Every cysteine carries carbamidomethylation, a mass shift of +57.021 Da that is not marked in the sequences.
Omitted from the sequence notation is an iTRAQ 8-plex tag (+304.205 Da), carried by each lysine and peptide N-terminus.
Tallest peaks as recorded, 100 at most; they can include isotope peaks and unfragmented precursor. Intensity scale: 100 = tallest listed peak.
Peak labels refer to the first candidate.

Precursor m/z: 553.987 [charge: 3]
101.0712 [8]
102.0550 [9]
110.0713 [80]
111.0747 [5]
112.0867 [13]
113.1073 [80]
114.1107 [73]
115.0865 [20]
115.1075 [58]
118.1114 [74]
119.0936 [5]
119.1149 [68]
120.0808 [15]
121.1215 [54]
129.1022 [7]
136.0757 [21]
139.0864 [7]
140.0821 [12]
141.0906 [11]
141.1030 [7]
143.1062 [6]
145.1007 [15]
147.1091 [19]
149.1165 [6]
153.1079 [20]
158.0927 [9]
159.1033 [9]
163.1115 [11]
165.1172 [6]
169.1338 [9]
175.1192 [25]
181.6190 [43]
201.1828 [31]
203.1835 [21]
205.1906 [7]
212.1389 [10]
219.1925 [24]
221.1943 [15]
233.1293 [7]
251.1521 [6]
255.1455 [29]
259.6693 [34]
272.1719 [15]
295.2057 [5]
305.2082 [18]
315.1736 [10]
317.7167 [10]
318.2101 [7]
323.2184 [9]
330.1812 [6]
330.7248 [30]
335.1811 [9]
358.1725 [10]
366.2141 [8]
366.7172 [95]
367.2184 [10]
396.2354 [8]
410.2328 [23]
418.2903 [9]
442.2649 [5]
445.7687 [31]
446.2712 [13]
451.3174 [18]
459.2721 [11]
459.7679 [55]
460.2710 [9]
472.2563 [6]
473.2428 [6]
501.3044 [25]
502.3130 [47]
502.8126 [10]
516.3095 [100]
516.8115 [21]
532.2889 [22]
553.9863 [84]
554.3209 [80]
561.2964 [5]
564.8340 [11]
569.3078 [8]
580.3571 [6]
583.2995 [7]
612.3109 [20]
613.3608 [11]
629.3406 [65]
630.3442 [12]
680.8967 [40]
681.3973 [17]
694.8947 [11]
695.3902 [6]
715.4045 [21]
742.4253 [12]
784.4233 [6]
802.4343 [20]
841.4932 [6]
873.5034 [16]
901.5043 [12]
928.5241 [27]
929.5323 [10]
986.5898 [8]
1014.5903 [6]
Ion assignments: no ion series assigned
Candidate peptides: none found

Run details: Origin (species): Capra hircus. The sample: strain: Anhui white goat; material: ovary; itraq mix: prepubertal and pubertal ovaries. Cleaved with trypsin. MS instrument: Q Exactive HF.